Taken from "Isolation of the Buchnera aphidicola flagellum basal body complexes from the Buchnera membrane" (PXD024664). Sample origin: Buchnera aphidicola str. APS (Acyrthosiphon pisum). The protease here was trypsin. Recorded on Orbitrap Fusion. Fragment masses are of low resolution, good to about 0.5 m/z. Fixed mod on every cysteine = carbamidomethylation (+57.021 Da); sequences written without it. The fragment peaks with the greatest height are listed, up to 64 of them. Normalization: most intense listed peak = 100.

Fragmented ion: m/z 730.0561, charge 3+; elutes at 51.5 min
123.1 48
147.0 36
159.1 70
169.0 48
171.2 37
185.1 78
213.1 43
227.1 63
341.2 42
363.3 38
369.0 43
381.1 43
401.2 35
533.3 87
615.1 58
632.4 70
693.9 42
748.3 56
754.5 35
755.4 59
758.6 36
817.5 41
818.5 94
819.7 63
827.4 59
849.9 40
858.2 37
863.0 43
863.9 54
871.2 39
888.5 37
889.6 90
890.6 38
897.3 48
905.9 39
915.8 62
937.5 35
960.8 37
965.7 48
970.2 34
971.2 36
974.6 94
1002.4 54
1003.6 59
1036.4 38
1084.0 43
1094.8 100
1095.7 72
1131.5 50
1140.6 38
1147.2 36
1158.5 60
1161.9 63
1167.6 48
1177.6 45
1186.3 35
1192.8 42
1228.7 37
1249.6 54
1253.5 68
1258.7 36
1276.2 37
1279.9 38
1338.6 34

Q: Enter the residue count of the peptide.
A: Residues: 20.

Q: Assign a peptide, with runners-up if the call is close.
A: {"VIPSIAYTDPEIAWVGLSEK": 0.99}

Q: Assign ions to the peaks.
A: y1 (147.0), Imm-W (159.1), a2 (185.1), b2 (213.1), y3 (363.3), y5 (533.3), y11++ (615.1), y6 (632.4), y7 (818.5), y7 iso1 (819.7), y8 (889.6), y8 iso1 (890.6), y9 (1002.4), y10 (1131.5), y11 (1228.7)